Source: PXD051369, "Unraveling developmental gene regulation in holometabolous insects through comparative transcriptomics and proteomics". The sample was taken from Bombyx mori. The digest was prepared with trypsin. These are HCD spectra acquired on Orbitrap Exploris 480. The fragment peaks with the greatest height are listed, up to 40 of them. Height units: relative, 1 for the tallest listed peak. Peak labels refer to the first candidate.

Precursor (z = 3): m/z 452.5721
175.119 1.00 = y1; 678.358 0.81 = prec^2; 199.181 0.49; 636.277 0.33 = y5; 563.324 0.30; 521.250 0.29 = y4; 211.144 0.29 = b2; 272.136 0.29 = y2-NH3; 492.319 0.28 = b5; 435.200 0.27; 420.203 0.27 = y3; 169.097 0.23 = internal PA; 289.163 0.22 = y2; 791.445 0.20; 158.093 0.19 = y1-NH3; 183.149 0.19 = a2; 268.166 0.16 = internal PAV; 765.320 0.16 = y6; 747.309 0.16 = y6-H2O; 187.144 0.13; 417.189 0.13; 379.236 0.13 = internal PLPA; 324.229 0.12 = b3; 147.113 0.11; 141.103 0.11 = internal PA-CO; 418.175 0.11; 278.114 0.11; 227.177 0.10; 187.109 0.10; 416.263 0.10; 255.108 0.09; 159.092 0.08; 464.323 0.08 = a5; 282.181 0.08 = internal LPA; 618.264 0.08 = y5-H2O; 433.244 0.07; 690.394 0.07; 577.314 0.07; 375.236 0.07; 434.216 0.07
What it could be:
1. LPLPAVEDTMNR (almost certain, 99%)
Modified residues: none
Chemical formula: C58H98N16O19S
Precursor error: +2.2 ppm
Intensity explained: 67%
Cleavages seen: 9 of 11
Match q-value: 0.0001
Order taken from the database: L1-P2, P4-A5